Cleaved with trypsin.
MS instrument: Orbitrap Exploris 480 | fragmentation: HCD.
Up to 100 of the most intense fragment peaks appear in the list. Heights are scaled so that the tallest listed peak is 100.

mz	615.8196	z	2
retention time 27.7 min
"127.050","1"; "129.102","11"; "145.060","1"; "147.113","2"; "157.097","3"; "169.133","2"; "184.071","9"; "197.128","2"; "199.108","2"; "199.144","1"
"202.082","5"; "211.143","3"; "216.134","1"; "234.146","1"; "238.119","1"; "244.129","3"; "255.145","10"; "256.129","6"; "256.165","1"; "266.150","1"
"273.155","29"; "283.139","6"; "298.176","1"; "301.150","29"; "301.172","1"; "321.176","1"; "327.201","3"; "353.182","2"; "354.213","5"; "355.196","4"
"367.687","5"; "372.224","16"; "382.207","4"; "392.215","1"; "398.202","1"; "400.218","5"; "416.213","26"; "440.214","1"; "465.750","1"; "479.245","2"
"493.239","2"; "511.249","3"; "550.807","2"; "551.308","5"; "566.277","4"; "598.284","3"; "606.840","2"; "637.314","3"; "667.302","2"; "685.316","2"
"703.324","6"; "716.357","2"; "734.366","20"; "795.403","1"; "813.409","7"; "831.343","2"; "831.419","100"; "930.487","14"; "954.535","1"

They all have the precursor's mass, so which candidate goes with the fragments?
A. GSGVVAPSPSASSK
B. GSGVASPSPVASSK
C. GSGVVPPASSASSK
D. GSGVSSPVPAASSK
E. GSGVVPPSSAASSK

Answer: C

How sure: high
Annotation:
- 147.113: y1
- 234.146: y2
- 321.176: y3
- 392.215: y4
- 479.245: y5
- 566.277: y6
- 637.314: y7
- 734.366: y8
- 367.687: y8++
- 831.419: y9
- 416.213: y9++
- 930.487: y10
- 465.750: y10++
- 145.060: b2
- 202.082: b3
- 301.150: b4
- 400.218: b5
- 129.102: y1-H2O
- 216.134: y2-H2O
- 716.357: y8-H2O
- 813.409: y9-H2O
- 127.050: b2-H2O
- 184.071: b3-H2O
- 283.139: b4-H2O
- 382.207: b5-H2O
- 273.155: a4
- 372.224: a5
- 157.097: GV internal
- 169.133: VP-CO internal
- 197.128: VP internal
- 199.144: VV internal
- 238.119: PAS-H2O internal
- 244.129: SGV internal
- 256.129: PAS internal
- 256.165: GVV internal
- 266.150: PPA internal
- 353.182: PPAS internal
- 440.214: PPASS internal
- 511.249: PPASSA internal